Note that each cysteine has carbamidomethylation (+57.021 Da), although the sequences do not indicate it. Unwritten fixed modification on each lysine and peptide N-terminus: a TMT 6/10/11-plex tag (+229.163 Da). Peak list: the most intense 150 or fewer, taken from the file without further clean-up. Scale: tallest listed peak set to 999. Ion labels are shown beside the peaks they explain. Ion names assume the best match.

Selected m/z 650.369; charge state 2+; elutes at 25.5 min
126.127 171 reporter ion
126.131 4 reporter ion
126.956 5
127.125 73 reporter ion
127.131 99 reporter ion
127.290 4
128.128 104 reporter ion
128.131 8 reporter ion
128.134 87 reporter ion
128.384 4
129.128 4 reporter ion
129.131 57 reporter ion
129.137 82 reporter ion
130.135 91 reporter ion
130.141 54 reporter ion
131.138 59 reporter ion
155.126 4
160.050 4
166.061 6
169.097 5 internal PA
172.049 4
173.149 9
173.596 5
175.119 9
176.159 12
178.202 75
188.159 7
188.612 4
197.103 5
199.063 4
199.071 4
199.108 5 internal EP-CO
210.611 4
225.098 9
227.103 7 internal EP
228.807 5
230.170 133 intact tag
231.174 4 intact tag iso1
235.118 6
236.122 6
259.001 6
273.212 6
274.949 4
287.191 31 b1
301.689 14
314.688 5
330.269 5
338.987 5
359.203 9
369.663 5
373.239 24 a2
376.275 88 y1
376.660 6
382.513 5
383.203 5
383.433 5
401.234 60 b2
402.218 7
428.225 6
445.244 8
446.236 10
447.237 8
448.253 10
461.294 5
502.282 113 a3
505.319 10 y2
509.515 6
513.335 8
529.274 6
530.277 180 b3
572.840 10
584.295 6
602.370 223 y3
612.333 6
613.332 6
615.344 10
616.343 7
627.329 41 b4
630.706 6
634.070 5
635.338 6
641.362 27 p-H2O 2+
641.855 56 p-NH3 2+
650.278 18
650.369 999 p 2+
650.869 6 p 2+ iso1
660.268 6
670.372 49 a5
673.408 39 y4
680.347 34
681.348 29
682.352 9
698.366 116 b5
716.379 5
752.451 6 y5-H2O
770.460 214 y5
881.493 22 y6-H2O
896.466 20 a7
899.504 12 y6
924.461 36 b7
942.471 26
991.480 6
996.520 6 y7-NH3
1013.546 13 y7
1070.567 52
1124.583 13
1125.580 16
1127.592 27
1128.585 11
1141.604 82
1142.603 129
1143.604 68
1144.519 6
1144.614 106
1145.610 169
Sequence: GNEPAPEK
How sure: 99%
Theoretical neutral mass: 1298.7236 Da | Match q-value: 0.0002 | Protein match: Stromal membrane-associated protein 2 (Smap2, Q7TN29) | Residues: 144-151 | Precursor neutral mass: 1298.723 Da | Stretches of unproven order: none

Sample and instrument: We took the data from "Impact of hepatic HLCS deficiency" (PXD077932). This one is from Mus musculus. The sample: run type: fraction series; material: liver; genotype: Hlcs floxed; time: 24 h fasted; tmt mix: eGFP-injected control and iCre-injected Hlcs liver knockout; fraction: 24. The protease used was trypsin. Data were collected with HCD fragmentation on Orbitrap Fusion Lumos.